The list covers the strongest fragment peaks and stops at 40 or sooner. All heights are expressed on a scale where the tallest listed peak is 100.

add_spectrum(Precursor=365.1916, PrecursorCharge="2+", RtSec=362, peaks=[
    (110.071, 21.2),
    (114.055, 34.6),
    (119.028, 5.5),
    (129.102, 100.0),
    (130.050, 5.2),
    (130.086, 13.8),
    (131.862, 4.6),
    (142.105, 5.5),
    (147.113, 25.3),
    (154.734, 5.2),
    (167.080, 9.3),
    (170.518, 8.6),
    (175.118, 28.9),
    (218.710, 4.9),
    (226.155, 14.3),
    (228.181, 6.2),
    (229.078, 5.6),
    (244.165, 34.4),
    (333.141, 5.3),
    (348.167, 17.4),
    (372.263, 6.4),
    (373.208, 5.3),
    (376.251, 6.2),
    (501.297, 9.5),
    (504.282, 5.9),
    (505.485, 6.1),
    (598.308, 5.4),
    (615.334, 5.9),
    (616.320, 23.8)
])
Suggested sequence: [+42.0106]-ASPTSPK
Probability correct: 90%
Chemical formula: C31H52N8O12 | Theoretical neutral mass: 728.3705 Da | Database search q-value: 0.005 | Order not shown by the fragments: S2-S5
Identified fragments: b(1) at 114.055, y(1)-H2O at 129.102, y(1)-NH3 at 130.086, y(1) at 147.113, y(2)-H2O at 226.155, y(2) at 244.165, y(6)-H2O at 598.308, y(6) at 616.320

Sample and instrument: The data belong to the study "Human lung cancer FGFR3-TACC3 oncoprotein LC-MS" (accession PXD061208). Source organism: Homo sapiens. The study looks for interaction partners that may mediate oncogenesis driven by the FGFR3-TACC3 fusion in lung cancer. FLAG immunoprecipitates from A549 cells expressing FGFR3 or one of two FGFR3-TACC3 fusion variants (FTS, FTL) were analysed by label-free quantitative proteomics. Conditions of this sample: strain: A549; material: cell lysate immunoprecipitate; genotype: FGFR3 overexpression; extract: anti-FLAG immunoprecipitation. For digestion, trypsin was used. MS/MS on Orbitrap Exploris 480, fragmentation by HCD.